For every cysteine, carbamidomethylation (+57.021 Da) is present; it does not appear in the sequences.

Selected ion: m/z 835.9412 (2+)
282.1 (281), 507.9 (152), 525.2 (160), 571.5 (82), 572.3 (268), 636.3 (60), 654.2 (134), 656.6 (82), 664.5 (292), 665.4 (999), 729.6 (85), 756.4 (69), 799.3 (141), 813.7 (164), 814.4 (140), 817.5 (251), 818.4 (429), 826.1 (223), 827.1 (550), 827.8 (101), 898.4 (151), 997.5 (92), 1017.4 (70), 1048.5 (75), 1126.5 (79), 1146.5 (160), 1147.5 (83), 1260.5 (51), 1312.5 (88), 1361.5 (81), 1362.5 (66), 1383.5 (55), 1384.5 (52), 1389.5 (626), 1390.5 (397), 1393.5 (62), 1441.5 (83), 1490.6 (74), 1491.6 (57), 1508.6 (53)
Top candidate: LVEGEEVVR(+6)ENETR(+6)
Reliability: near certain
Also possible: n/a
Monoisotopic mass: 1669.8674 Da
Share of listed intensity explained: 67%
Bonds covered: 9 of 13
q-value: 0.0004
Protein: Interferon-induced GTP-binding protein Mx2 (MX2, P20592)
Residues: 436-449
Taxon: Homo sapiens
Order taken from the database: L1-E3, G4-E5, V8-R9
Identified fragments: 282.1 = y2; 507.9 = y8++; 525.2 = y4; 572.3 = y9++; 636.3 = y5-H2O; 654.2 = y5; 665.4 = y11++; 756.4 = b7; 799.3 = y6-NH3; 827.1 = p-H2O++; 898.4 = y7-NH3; 997.5 = y8-NH3; 1017.4 = b9; 1126.5 = y9-NH3; 1146.5 = b10; 1147.5 = b10 isotope; 1260.5 = b11; 1312.5 = y11-NH3; 1389.5 = b12; 1390.5 = b12 isotope; 1490.6 = b13; 1491.6 = b13 isotope

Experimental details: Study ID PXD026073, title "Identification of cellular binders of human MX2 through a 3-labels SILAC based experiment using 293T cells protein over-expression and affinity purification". Species of origin: Homo sapiens. The study searches for cellular proteins that bind the interferon-induced antiviral protein MX2 in human 293T cells. Tagged MX2, MX1, the MX2 R11-13A mutant, GFP or GFP fused to the MX2 amino-terminal domain, or empty vector were over-expressed in cells labelled by 3-plex SILAC, affinity purified, pooled and compared by binding protein ratios. The sample: strain: 293T; material: cell lysate; extract: streptavidin affinity purification. Digested with trypsin. Instrument: LTQ Orbitrap Velos. Fragments were measured at unit resolution, so match them within 0.5 m/z.